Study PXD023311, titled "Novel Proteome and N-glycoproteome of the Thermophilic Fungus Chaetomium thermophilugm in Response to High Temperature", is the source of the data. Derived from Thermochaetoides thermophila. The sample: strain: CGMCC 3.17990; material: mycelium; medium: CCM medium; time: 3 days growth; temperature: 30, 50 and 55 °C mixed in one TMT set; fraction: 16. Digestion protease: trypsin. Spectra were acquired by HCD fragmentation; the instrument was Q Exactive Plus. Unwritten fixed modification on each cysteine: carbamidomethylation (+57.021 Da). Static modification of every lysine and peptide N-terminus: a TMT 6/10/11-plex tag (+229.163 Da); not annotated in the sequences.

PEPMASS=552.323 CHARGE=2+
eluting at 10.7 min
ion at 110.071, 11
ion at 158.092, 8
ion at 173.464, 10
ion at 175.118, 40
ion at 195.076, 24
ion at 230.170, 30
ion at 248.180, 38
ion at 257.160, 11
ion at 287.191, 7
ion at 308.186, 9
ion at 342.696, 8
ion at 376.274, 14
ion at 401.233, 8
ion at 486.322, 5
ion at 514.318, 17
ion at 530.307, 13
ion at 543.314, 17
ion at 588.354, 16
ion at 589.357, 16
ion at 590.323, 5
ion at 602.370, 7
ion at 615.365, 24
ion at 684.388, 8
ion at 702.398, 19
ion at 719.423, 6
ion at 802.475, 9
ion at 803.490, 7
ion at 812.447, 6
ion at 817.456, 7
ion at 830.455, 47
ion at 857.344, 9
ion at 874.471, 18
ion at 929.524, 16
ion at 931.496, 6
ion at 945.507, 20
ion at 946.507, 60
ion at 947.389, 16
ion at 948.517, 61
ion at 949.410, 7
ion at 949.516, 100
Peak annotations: {"y1-NH3": 158.092, "y1": 175.118, "intact tag": 230.170, "y2-NH3": 257.160, "b1": 287.191, "b2": 401.233, "a3": 486.322, "b3": 514.318, "parent-H2O^2": 543.314, "y5": 590.323, "b4": 615.365, "b5-H2O": 684.388, "b5": 702.398, "b6-H2O": 812.447, "y7": 817.456, "b6": 830.455, "b7": 929.524}
Candidate peptides:
  GNLTSQVR | confident
Modified residues: only the fixed ones
Calculated mass: 1102.6298 Da
Share of listed intensity explained: 36%
Bond coverage: 7 of 7
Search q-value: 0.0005
From protein: Peptidyl-prolyl cis-trans isomerase (CTHT_0055370, G0SBZ8)
Residues: 68-75
Taxon: Chaetomium thermophilum
Measured neutral mass: 1102.631 Da